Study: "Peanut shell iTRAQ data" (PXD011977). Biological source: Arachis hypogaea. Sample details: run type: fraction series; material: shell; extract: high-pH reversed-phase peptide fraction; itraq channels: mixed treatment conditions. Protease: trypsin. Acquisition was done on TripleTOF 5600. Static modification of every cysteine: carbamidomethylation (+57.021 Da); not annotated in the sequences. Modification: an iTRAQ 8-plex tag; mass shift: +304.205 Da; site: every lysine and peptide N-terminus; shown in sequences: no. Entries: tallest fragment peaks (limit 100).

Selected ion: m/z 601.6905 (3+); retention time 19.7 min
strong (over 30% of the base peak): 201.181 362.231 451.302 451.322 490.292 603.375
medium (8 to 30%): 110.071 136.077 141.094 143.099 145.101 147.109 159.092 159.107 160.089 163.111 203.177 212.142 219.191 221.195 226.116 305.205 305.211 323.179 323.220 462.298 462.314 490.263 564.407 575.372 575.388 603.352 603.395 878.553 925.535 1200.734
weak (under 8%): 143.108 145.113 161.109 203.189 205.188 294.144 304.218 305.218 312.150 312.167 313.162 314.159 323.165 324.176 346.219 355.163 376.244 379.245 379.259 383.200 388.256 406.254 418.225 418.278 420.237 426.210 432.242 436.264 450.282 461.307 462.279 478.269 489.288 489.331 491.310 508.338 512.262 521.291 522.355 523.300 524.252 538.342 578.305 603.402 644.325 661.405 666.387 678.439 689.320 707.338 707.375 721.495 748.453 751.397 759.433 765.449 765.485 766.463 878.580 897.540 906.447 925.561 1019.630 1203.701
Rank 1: GQIPPQISNLK
Estimated confidence: 0.99
Mods: only the fixed ones
Elemental formula: C67[13C]14H139N21[15N]2O22
Theoretical neutral mass: 1802.0875 Da
Bond coverage: 8 of 10
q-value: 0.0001
Neutral mass: 1802.050 Da
Order not fixed by the main ion series: P4-Q6
Interpreted peaks: 451.322 y1, 564.407 y2, 678.439 y3, 765.485 y4, 878.553 y5, 1200.734 y8, 362.231 b1, 490.292 b2, 603.375 b3, 925.535 b6, 748.453 y4-NH3, 462.298 a2, 575.388 a3, 897.540 a6, 305.211 cleaved tag